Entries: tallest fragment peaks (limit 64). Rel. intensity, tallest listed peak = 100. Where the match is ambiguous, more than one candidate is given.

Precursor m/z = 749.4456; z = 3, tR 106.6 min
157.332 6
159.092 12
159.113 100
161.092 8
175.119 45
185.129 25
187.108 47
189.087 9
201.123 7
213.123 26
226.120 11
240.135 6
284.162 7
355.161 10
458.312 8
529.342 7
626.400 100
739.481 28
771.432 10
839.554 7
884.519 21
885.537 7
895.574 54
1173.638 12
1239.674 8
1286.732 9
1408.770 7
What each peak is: {"y1+": 175.12, "y4+": 458.31, "y5+": 529.34, "y6+": 626.40, "y7+": 739.48, "y9+": 895.57, "b2+": 187.11, "b7+": 771.43, "b8+": 884.52, "b13+": 1408.77, "a2+": 159.11, "int(PQ)": 226.12, "int(PAA)": 240.14, "int(PQE)": 355.16}
Proposed peptide: SVVDTLRLPQELGVIPAAVLR
Conf.: 0.99
Modifications: none | Molecular formula: C101H176N28O29 | Intensity explained: 76% | Residues the ladder does not order: S1-V2, V3-R7, P9-L12, A18-L20

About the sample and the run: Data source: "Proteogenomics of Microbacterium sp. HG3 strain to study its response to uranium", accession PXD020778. Taxonomy: Microbacterium sp. Sample conditions: strain: HG3. Proteolysis: trypsin. MS instrument: Q Exactive HF.